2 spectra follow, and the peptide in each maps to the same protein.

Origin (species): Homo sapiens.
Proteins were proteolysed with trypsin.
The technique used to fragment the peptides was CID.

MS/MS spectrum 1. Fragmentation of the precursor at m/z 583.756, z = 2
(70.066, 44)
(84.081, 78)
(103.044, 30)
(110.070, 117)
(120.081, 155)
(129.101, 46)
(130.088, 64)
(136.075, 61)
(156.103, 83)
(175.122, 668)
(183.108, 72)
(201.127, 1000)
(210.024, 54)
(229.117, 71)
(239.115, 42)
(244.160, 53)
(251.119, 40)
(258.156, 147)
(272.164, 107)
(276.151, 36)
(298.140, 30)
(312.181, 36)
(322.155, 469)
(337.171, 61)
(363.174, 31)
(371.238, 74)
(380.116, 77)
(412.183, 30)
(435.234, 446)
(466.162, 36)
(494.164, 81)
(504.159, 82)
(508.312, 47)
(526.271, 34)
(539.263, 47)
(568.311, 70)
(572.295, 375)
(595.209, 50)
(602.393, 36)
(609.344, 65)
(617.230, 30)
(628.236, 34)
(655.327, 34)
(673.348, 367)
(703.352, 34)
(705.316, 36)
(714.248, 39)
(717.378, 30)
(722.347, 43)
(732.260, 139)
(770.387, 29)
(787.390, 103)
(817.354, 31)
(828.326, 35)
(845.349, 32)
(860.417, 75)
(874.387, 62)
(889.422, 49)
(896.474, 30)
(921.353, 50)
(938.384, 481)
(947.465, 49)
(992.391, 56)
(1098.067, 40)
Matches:
  DLC[+47.9847]NTHLM[+15.9949]R (prob. 90%)
Annotated peaks: 201.127 a2+, 175.122 y1+, 938.384 y7+, 322.155 y2+, 435.234 y3+, 572.295 y4+, 673.348 y5+, 258.156 y2-CH4SO+, 732.260 b6+, 110.070 Imm-H, 787.390 y6+, 494.164 b4+, 380.116 b3+, 371.238 y3-CH4SO+, 229.117 b2+, 609.344 y5-CH4SO+, 874.387 y7-CH4SO+, 337.171 y5++, 992.391 b8+, 595.209 b5+, 921.353 y7-NH3+, 239.115 int(TH), 714.248 b6-H2O+, 466.162 a4+, 828.326 b7-NH3+, 655.327 y5-H2O+, 845.349 b7+, 817.354 a7+

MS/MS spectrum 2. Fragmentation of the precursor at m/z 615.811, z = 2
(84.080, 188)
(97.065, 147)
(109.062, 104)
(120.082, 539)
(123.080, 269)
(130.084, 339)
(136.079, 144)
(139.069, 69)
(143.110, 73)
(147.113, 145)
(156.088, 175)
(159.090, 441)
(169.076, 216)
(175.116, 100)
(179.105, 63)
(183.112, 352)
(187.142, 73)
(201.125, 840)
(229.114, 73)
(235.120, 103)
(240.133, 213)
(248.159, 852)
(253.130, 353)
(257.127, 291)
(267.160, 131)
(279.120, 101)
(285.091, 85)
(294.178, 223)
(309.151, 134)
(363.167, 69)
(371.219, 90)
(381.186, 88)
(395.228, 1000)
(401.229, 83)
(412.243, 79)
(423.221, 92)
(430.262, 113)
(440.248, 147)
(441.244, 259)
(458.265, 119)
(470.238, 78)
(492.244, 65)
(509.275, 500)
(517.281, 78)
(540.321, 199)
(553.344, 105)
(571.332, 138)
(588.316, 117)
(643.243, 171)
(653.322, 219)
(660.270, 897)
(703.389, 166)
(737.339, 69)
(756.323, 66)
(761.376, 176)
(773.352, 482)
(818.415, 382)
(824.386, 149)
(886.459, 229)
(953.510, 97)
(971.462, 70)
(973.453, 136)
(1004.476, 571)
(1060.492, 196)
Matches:
  GLSSLLC[+47.9847]NFTK (prob. 90%)
Annotated peaks: 395.228 y3+, 660.270 y5+, 248.159 y2+, 201.125 int(LS), 120.082 Imm-F, 509.275 y4+, 773.352 y6+, 183.112 int(LS-H2O), 130.084 y1-NH3+, 240.133 b3-H2O+, 1060.492 y9+, 84.080 Imm-K-NH3, 643.243 y5-NH3+, 440.248 b5-H2O+, 147.113 y1+, 973.453 y8+, 458.265 b5+, 553.344 b6-H2O+, 363.167 int(NFT), 756.323 y6-NH3+, 492.244 y4-NH3+

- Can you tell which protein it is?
  DNA-dependent protein kinase catalytic subunit (PRKDC, P78527).